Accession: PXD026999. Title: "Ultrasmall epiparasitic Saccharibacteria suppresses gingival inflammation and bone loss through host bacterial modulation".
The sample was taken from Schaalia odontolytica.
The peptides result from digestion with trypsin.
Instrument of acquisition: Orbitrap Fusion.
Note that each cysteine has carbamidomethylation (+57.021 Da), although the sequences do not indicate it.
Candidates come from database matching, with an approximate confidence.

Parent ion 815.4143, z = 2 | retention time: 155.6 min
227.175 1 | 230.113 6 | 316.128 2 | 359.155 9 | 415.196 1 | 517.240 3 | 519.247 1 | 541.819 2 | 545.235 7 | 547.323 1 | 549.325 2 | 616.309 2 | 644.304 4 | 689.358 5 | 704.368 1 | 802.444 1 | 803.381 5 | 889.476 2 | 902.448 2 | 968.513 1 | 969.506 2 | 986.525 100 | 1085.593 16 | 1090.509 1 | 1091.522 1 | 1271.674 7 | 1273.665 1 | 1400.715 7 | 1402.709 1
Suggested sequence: TQEWVPSIGLSQER (confidence 99%)
Calculated mass: 1628.8158 Da; Mass error: -1.1 ppm; Cleavages seen: 8 of 13; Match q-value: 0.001; Protein's organism: Schaalia odontolytica; Observed mass: 1628.814 Da; Order taken from the database: T1-Q2, G9-L10, S11-R14
Peak identities: b2 at 230.113 | int. EW at 316.128 | b3 at 359.155 | y3-NH3 at 415.196 | a4 at 517.240 | y4 at 519.247 | b4 at 545.235 | a5 at 616.309 | b5 at 644.304 | y6 at 689.358 | y7 at 802.444 | y8 at 889.476 | y9-H2O at 968.513 | y9-NH3 at 969.506 | y9 at 986.525 | y10 at 1085.593 | y11 at 1271.674 | y12 at 1400.715